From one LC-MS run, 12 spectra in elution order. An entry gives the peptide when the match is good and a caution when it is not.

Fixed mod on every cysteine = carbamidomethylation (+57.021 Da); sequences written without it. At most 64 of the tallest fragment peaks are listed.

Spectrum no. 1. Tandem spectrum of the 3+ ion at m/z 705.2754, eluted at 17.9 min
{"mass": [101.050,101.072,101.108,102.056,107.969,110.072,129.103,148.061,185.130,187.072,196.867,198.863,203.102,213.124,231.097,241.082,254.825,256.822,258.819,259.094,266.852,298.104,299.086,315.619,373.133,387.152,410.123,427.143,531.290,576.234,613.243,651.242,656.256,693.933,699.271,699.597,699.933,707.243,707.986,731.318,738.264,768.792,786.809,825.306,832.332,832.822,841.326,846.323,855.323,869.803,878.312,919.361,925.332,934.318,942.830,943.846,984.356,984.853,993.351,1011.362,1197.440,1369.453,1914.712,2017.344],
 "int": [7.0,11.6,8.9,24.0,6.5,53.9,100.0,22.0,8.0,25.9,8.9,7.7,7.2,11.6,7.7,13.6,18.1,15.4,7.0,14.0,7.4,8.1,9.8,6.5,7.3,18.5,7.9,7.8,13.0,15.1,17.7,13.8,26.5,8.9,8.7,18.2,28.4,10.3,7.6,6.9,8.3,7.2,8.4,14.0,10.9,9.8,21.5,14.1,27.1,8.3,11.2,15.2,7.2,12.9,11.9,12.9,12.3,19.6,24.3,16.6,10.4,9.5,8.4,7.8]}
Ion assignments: [(101.072, "Imm-Q"), (101.108, "a_1"), (102.056, "Imm-E"), (110.072, "Imm-H"), (148.061, "y_1"), (213.124, "b_2-NH3"), (299.086, "y_2"), (373.133, "internal EGEG"), (410.123, "y_3-NH3"), (427.143, "y_3"), (651.242, "y_5"), (699.271, "precursor-H2O^3"), (699.597, "precursor-NH3^3"), (699.933, "precursor-NH3^3 13C"), (731.318, "b_7"), (738.264, "y_6"), (825.306, "y_7"), (869.803, "y_17-NH3^2"), (878.312, "y_17^2"), (934.318, "y_18-NH3^2"), (942.830, "y_18^2"), (984.356, "y_19-H2O^2"), (984.853, "y_19-NH3^2"), (993.351, "y_19^2"), (1011.362, "y_9"), (1197.440, "y_11")]
Assignment: KTEGEGEGEGEGESSSHQEE with a sodium ion in place of a proton (+21.982 Da); the site is not settled - strong
Neutral mass: 2112.804 Da

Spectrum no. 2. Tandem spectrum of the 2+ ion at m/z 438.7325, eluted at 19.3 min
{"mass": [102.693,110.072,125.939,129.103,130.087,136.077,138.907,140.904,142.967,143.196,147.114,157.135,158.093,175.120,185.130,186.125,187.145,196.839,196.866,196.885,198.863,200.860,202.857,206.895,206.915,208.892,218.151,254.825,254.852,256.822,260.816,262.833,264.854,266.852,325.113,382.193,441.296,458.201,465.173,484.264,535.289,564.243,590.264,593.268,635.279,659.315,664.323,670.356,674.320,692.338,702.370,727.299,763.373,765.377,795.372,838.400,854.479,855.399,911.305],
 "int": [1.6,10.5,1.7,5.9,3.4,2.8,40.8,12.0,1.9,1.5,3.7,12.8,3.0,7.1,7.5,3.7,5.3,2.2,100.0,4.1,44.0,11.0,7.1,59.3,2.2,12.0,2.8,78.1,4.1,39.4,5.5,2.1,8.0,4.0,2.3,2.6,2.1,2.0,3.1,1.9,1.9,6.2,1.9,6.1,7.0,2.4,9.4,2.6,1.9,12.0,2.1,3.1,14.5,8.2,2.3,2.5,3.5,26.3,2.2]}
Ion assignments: [(110.072, "Imm-H"), (129.103, "y_1-H2O"), (130.087, "y_1-NH3"), (147.114, "y_1"), (157.135, "a_2"), (185.130, "b_2"), (218.151, "y_2"), (382.193, "y_7^2"), (593.268, "y_5"), (659.315, "b_6"), (674.320, "y_6-H2O"), (692.338, "y_6"), (763.373, "y_7")]
Assignment: LAVSHEAK and a sodium ion in place of a proton (+21.982 Da), position not fixed by the fragments - weak
Neutral mass: 875.450 Da

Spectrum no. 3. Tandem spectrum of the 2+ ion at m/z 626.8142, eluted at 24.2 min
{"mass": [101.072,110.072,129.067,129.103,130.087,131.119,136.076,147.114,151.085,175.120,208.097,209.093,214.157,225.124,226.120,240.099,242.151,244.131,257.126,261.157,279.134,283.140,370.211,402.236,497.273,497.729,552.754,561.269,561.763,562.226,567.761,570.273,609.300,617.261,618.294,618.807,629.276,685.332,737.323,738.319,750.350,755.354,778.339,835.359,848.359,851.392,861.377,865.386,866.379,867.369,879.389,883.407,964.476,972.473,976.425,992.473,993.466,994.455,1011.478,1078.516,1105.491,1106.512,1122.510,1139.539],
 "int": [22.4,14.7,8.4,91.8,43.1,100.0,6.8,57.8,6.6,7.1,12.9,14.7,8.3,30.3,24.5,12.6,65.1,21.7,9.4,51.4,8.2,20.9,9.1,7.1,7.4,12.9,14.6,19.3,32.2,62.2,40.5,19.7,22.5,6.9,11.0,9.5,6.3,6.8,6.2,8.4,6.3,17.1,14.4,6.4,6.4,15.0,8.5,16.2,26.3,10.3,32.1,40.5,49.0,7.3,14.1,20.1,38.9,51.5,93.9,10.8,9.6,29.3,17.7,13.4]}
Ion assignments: [(101.072, "Imm-Q"), (129.103, "y_1-H2O"), (130.087, "y_1-NH3"), (147.114, "y_1"), (214.157, "a_2"), (225.124, "b_2-NH3"), (242.151, "b_2"), (244.131, "y_2-NH3"), (257.126, "internal QQ"), (261.157, "y_2"), (370.211, "b_3"), (497.729, "y_8-NH3^2"), (561.269, "y_9-H2O^2"), (561.763, "y_9-NH3^2"), (570.273, "y_9^2"), (755.354, "y_6"), (778.339, "b_6"), (851.392, "a_7"), (861.377, "b_7-H2O"), (879.389, "b_7"), (964.476, "a_8"), (992.473, "b_8"), (993.466, "y_8-H2O"), (994.455, "y_8-NH3"), (1011.478, "y_8"), (1078.516, "a_9"), (1106.512, "b_9"), (1122.510, "y_9-NH3"), (1139.539, "y_9")]
Assignment: LQQQEETINK with a sodium ion in place of a proton (+21.982 Da) (unlocalised) - strong
Neutral mass: 1251.614 Da

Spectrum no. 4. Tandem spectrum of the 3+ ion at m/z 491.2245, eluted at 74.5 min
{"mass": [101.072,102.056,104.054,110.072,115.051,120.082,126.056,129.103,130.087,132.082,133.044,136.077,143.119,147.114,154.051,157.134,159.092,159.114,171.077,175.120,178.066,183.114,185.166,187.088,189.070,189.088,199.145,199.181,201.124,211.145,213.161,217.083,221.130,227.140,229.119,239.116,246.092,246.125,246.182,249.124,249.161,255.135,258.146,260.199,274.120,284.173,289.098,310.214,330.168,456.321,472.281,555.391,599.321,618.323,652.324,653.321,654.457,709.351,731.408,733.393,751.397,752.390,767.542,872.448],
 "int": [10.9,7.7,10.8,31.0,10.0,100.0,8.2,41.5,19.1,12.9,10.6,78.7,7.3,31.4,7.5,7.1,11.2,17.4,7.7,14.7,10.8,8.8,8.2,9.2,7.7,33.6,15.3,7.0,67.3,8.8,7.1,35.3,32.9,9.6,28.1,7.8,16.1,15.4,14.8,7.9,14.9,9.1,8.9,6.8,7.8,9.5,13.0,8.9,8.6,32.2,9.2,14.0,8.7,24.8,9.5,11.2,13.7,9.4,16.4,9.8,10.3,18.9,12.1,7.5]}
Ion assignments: [(101.072, "Imm-Q"), (110.072, "Imm-H"), (120.082, "Imm-F"), (129.103, "y_1-H2O"), (130.087, "y_1-NH3"), (133.044, "Imm-C(cam)"), (136.077, "Imm-Y"), (147.114, "y_1"), (159.092, "Imm-W"), (246.125, "a_2"), (274.120, "b_2"), (284.173, "y_2"), (599.321, "y_5")]
Assignment: SWCQFYDVTHK selected as M+1 - weak
Neutral mass: 1470.652 Da (M+1 peak)

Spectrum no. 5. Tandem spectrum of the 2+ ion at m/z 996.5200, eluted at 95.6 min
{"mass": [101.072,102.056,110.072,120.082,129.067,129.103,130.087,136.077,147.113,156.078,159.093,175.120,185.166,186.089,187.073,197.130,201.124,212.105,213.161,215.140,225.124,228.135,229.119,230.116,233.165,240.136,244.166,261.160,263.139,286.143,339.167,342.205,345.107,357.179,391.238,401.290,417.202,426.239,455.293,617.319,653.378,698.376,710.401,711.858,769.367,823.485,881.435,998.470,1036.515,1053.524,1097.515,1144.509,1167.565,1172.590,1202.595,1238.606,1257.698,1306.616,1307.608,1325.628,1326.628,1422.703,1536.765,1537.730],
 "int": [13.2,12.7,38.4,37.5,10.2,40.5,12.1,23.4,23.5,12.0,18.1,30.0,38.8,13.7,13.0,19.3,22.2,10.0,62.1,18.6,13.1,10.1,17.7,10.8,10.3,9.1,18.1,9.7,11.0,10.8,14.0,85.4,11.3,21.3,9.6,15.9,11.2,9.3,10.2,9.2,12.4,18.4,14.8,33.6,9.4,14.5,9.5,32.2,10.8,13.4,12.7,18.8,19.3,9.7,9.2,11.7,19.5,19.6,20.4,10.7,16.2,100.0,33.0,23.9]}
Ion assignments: [(102.056, "Imm-E"), (110.072, "Imm-H"), (175.120, "y_1"), (185.166, "a_2"), (186.089, "internal AN"), (201.124, "internal VE-CO"), (212.105, "internal NP"), (213.161, "b_2"), (228.135, "internal IN"), (229.119, "internal VE"), (286.143, "internal DIG"), (339.167, "internal EIN-H2O"), (342.205, "b_3"), (345.107, "internal NDD"), (357.179, "internal EIN"), (401.290, "y_3"), (455.293, "b_4"), (653.378, "y_5"), (710.401, "y_6"), (711.858, "y_13^2"), (823.485, "y_7"), (881.435, "y_16-NH3^2"), (1036.515, "b_10-NH3"), (1053.524, "b_10"), (1238.606, "y_11"), (1422.703, "y_13"), (1536.765, "y_14")]
Assignment: IVEINPSANDDIGHDLLR selected as M+1 - strong
Explained intensity: 53%
Neutral mass: 1991.025 Da (M+1 peak)

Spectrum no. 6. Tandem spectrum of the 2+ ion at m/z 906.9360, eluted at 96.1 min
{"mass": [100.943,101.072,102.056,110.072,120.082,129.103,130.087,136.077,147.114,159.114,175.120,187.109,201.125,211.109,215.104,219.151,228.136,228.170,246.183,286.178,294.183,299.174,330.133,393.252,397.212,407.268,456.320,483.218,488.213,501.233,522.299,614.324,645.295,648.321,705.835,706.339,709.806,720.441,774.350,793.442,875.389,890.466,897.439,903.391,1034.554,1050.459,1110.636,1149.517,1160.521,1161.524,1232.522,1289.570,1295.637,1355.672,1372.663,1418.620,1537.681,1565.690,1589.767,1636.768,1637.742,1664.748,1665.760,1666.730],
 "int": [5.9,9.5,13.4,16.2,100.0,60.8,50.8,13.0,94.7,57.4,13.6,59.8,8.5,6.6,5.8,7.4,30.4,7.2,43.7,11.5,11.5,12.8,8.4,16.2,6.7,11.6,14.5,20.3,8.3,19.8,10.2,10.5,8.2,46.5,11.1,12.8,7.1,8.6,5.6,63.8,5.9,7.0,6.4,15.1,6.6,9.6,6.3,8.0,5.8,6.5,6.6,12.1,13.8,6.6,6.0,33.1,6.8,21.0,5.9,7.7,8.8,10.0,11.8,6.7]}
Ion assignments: [(102.056, "Imm-E"), (120.082, "Imm-F"), (129.103, "y_1-H2O"), (130.087, "y_1-NH3"), (147.114, "y_1"), (159.114, "a_2"), (187.109, "b_2"), (215.104, "internal VD"), (228.170, "y_2-H2O"), (246.183, "y_2"), (286.178, "b_3"), (330.133, "internal VDD"), (393.252, "y_3"), (522.299, "y_4"), (645.295, "b_11^2"), (648.321, "y_10^2"), (705.835, "y_11^2"), (706.339, "y_11^2 13C"), (709.806, "b_12^2"), (774.350, "b_13-H2O^2"), (1160.521, "b_10"), (1161.524, "b_10 13C"), (1289.570, "b_11"), (1295.637, "y_10"), (1418.620, "b_12"), (1537.681, "a_13"), (1565.690, "b_13"), (1636.768, "a_14"), (1664.748, "b_14"), (1665.760, "b_14 13C")]
Assignment: SVVDDPDRFEEEFVK selected as M+2 - very strong
Explained intensity: 65%
Neutral mass: 1811.857 Da (M+2 peak)

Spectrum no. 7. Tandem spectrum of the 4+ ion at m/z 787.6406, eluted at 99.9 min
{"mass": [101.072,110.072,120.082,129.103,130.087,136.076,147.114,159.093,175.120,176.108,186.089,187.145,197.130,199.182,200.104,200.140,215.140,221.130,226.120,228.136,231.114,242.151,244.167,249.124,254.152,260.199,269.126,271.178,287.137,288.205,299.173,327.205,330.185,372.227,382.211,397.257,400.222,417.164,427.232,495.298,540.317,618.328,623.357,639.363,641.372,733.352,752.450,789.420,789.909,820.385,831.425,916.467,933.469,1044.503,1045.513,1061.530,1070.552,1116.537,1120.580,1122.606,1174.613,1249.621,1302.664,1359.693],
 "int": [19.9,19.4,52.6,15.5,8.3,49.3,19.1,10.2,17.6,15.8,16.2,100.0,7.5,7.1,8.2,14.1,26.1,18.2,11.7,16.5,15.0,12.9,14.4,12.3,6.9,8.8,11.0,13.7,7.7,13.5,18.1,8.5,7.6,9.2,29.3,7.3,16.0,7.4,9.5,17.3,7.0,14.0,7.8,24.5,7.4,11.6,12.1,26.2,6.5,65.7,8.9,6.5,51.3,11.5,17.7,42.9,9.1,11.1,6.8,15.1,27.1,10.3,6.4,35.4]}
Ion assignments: [(101.072, "Imm-Q"), (110.072, "Imm-H"), (120.082, "Imm-F"), (129.103, "y_1-H2O"), (130.087, "y_1-NH3"), (136.076, "Imm-Y"), (147.114, "y_1"), (159.093, "Imm-W"), (221.130, "a_2"), (228.136, "internal IGG"), (231.114, "b_2-H2O"), (249.124, "b_2"), (260.199, "y_2"), (299.173, "internal QIG"), (330.185, "b_3-H2O"), (397.257, "y_3"), (427.232, "internal QQIG"), (639.363, "y_6"), (752.450, "y_7"), (1116.537, "b_9"), (1122.606, "y_10")]
Assignment: FTVWLHSMNPSDTSGTYVNQQIGGQHLK selected as M+2 - strong
Explained intensity: 32%
Neutral mass: 3146.533 Da (M+2 peak)

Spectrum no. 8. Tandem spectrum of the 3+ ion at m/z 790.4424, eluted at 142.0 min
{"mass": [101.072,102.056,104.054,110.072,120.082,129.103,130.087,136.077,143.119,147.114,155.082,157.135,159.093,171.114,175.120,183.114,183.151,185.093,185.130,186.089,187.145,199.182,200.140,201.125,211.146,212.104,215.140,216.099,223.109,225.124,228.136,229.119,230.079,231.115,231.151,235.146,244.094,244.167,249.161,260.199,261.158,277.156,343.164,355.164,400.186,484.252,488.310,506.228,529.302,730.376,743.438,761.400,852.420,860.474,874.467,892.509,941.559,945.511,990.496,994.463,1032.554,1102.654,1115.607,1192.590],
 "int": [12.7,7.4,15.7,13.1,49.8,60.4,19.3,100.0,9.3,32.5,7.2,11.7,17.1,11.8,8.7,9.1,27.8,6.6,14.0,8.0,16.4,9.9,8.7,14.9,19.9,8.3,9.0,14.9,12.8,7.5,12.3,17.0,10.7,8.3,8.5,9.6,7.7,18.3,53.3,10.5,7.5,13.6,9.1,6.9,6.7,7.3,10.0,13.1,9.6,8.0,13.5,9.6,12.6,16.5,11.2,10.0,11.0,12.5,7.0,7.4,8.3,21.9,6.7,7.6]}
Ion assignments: [(101.072, "Imm-Q"), (120.082, "Imm-F"), (129.103, "y_1-H2O"), (130.087, "y_1-NH3"), (136.077, "Imm-Y"), (147.114, "y_1"), (187.145, "y_3^2"), (249.161, "a_2"), (260.199, "y_2"), (277.156, "b_2"), (343.164, "internal IND"), (488.310, "y_4"), (506.228, "b_4"), (730.376, "b_6-NH3"), (892.509, "y_8"), (990.496, "b_8"), (1102.654, "y_10")]
Assignment: YINDIKDQFKPLFSGIDLIK selected as M+2 - strong
Explained intensity: 46%
Neutral mass: 2368.305 Da (M+2 peak)

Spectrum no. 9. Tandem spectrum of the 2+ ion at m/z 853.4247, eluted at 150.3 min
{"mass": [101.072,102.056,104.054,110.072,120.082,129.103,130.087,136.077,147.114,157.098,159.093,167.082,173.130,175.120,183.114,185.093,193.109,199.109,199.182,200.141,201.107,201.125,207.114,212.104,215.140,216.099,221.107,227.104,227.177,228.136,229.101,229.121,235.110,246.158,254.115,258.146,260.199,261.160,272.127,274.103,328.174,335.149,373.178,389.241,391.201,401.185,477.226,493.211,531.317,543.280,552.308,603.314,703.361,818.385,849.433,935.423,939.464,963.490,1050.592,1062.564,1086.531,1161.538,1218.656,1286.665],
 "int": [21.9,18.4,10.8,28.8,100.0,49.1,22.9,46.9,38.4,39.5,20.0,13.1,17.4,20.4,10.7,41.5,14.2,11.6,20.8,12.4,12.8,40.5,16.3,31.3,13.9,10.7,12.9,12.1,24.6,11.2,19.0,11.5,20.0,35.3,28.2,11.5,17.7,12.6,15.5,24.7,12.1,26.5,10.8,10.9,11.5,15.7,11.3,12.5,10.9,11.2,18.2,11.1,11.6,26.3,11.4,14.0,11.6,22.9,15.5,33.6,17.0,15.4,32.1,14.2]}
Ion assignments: [(102.056, "Imm-E"), (120.082, "Imm-F"), (129.103, "y_1-H2O"), (130.087, "y_1-NH3"), (136.077, "Imm-Y"), (147.114, "y_1"), (157.098, "a_2"), (167.082, "b_2-H2O"), (185.093, "b_2"), (254.115, "b_3-H2O"), (260.199, "y_2"), (272.127, "b_3"), (389.241, "y_3"), (401.185, "b_4-H2O"), (552.308, "y_4"), (939.464, "y_7"), (1086.531, "y_8"), (1286.665, "y_10")]
Assignment: SPSFSLFNCIYELK selected as M+1 - very strong
Explained intensity: 39%
Neutral mass: 1704.835 Da (M+1 peak)

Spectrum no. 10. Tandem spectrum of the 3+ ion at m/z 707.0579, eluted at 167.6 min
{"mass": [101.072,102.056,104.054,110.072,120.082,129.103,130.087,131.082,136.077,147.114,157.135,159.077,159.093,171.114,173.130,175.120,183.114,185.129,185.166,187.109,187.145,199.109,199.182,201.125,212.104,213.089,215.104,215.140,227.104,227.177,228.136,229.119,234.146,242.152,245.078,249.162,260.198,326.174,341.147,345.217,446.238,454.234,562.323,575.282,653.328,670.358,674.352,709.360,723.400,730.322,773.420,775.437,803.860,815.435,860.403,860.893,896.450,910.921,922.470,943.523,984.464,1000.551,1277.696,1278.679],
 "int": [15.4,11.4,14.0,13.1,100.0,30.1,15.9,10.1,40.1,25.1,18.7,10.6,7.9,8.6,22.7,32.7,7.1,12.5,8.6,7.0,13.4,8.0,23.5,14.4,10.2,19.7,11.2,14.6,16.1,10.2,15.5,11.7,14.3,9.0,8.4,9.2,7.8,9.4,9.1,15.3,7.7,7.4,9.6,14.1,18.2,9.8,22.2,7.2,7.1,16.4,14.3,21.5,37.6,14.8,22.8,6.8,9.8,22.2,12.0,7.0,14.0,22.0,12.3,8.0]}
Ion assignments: [(101.072, "Imm-Q"), (102.056, "Imm-E"), (129.103, "y_1-H2O"), (130.087, "y_1-NH3"), (147.114, "y_1"), (212.104, "b_2"), (341.147, "b_3"), (345.217, "y_3"), (454.234, "b_4"), (653.328, "b_6"), (815.435, "y_8")]
Assignment: NPEIQAIVPDLINAIGDPTK selected as M+1 - strong
Explained intensity: 17%
Neutral mass: 2118.152 Da (M+1 peak)

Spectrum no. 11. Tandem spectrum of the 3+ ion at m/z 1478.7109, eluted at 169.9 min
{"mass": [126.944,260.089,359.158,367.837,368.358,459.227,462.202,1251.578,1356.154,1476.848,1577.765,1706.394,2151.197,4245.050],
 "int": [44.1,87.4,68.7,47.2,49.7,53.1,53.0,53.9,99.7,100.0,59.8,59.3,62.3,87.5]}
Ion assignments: [(260.089, "b_3"), (359.158, "b_4"), (1356.154, "y_23^2")]
Assignment: SGDVVMFATDGVTDN[Deamidated]VIPQDIELFLKDHEETNQLDDVANK selected as M+1 - weak; alternatively SGDVVMFATDGVTDNVIPQDIELFLKDHEETNQLDDVANK selected as M+2 - very weak
A deamidated peptide is hard to tell from a heavier isotope of the unmodified one.
Neutral mass: 4433.111 Da (M+1 peak)

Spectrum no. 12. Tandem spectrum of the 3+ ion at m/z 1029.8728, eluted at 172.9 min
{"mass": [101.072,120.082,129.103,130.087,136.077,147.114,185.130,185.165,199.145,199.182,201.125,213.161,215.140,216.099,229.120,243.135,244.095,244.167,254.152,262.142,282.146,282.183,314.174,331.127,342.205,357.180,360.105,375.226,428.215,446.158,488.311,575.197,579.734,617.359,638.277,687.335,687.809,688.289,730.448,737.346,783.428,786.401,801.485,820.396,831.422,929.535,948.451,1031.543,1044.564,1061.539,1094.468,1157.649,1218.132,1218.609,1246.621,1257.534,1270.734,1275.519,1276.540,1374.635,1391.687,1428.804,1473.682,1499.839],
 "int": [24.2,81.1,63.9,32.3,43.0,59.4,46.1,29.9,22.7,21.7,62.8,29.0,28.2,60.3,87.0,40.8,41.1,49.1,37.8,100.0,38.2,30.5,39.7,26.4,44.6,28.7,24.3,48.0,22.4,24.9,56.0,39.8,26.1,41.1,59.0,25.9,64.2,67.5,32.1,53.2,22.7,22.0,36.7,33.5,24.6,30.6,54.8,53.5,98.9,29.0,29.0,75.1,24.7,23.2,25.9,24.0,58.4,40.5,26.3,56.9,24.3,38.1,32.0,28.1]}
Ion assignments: [(101.072, "Imm-Q"), (129.103, "y_1-H2O"), (130.087, "y_1-NH3"), (147.114, "y_1"), (216.099, "b_2"), (262.142, "y_2"), (314.174, "internal ALE"), (331.127, "b_3"), (342.205, "internal LLD"), (357.180, "internal LDQ"), (360.105, "internal DDE"), (375.226, "y_3"), (428.215, "internal LDQA"), (446.158, "b_4"), (488.311, "y_4"), (575.197, "b_5"), (617.359, "y_5"), (688.289, "b_6"), (929.535, "y_8"), (1044.564, "y_9"), (1157.649, "y_10"), (1257.534, "b_13-H2O"), (1270.734, "y_11"), (1428.804, "y_13"), (1473.682, "b_15"), (1499.839, "y_14")]
Assignment: SQDDEIGDGTTGVVVLASALLDQALELIDK selected as M+2 - very strong
Explained intensity: 45%
Neutral mass: 3086.597 Da (M+2 peak)

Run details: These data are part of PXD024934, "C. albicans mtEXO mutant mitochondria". Origin (species): Candida albicans. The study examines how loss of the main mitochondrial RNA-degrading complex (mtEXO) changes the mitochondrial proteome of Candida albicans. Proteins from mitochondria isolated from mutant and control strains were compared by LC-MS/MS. Digestion enzyme: trypsin. How were the spectra acquired? On LTQ Orbitrap Elite, using HCD.